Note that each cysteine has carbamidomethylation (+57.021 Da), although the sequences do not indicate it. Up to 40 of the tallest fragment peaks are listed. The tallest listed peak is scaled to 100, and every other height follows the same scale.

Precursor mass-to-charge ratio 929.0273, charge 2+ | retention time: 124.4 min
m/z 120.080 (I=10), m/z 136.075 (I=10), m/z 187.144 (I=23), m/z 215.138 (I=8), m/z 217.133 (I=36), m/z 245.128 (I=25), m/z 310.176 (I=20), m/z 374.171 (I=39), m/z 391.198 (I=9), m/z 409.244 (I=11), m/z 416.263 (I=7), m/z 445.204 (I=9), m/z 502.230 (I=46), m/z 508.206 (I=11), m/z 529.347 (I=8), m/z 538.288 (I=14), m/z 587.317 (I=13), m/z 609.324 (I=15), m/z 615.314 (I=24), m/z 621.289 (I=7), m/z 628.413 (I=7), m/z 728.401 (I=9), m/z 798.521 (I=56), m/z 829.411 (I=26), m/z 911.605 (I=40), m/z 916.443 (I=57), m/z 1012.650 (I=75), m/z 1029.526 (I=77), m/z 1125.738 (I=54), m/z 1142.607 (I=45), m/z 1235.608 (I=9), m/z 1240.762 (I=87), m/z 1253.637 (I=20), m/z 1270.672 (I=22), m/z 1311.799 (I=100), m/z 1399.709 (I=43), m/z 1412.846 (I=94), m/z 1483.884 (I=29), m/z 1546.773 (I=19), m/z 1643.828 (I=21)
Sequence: ASTNATADLTIGLVLAVAR (99%)
Modifications: none
Theoretical neutral mass: 1856.0367 Da
Mass error: +1.8 ppm
Bond coverage: 11 of 18
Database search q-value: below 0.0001
Source protein: Putative 2-hydroxyacid dehydrogenase SAV2305 (SAV2305, Q99RW8)
Protein positions: 98-116
Protein's organism: Staphylococcus aureus
Order not fixed by the main ion series: A1-N4, G12-L13, A16-R19
Peak identities: {"416.263": "y4+", "529.347": "y5+ +L", "628.413": "y6+ +V", "798.521": "y8+ +GL", "911.605": "y9+ +I", "1012.650": "y10+ +T", "1125.738": "y11+ +L", "1240.762": "y12+ +D", "1311.799": "y13+ +A", "1412.846": "y14+ +T", "1483.884": "y15+ +A", "374.171": "b4+", "445.204": "b5+ +A"}
Further peaks fit a co-eluting peptide: TLPFEQILSGYAEVYK, 2+, precursor 929.49. Ions: b2+ 215.138, y2+ 310.176, y3+ 409.244, y4+ 538.288, y5+ 609.324, y7+ 829.411, y8+ 916.443, y9+ 1029.526, y10+ 1142.607, y11+ 1270.672, y12+ 1399.709, y13+ 1546.773, y14+ 1643.828

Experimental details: Taxon: Staphylococcus aureus. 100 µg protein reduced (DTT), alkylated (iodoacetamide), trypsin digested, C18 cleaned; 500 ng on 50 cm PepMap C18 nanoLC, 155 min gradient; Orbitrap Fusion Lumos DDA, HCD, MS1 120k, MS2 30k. Enzyme used for proteolysis: trypsin. Acquisition was done on Orbitrap Fusion Lumos.